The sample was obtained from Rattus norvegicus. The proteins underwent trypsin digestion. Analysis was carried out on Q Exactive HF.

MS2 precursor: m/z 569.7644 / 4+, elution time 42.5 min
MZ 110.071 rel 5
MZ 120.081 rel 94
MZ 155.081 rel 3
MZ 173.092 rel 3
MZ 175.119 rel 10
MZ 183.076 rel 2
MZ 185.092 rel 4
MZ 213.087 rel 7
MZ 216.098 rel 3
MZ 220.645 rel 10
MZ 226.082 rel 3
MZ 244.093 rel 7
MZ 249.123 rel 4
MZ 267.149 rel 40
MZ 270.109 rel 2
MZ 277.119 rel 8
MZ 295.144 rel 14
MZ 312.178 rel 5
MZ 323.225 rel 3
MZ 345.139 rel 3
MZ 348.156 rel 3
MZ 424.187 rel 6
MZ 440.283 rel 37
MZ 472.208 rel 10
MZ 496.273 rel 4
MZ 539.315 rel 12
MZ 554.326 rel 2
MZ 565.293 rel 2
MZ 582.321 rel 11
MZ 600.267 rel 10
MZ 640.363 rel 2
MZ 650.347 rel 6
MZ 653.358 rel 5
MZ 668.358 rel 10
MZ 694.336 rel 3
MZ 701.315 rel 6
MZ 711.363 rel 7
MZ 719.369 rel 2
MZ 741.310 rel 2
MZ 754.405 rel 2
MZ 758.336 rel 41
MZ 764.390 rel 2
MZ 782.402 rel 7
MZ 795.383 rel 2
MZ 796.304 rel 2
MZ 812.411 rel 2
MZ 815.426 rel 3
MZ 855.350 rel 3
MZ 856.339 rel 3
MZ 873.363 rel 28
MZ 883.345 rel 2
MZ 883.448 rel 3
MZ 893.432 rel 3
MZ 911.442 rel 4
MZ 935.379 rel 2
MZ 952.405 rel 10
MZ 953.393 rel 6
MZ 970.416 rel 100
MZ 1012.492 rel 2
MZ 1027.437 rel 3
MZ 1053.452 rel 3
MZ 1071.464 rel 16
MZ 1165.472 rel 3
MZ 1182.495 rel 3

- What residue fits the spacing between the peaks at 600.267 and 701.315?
  A gap of 101.048 fits threonine (T), residue mass 101.048.

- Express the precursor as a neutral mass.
  Result 2275.028 Da; calc: (m/z − 1.00728) × 4.

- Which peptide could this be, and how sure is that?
  (+304.21)-FFEAYNETPDGTQC(+57.02)HR - 0.99

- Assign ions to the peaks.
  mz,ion
175.119,y1
312.178,y2
472.208,y3
600.267,y4
701.315,y5
758.336,y6
873.363,y7
970.416,y8
1071.464,y9
741.310,y6-17
855.350,y7-18
856.339,y7-17
952.405,y8-18
953.393,y8-17
1053.452,y9-18
1182.495,y10-18
185.092,internal PD-28
213.087,internal PD
216.098,internal NE-28
226.082,internal NE-18
244.093,internal NE
249.123,internal FE-28
270.109,internal PDG
277.119,internal FE
345.139,internal NET
348.156,internal FEA
110.071,imm H
120.081,imm F

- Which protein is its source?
  NADH dehydrogenase [ubiquinone] 1 alpha subcomplex subunit 11 (Ndufa11, Q80W89), residues 5 to 20.

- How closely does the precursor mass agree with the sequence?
  Calculated m/z 569.7645 implies an error of -0.2 ppm.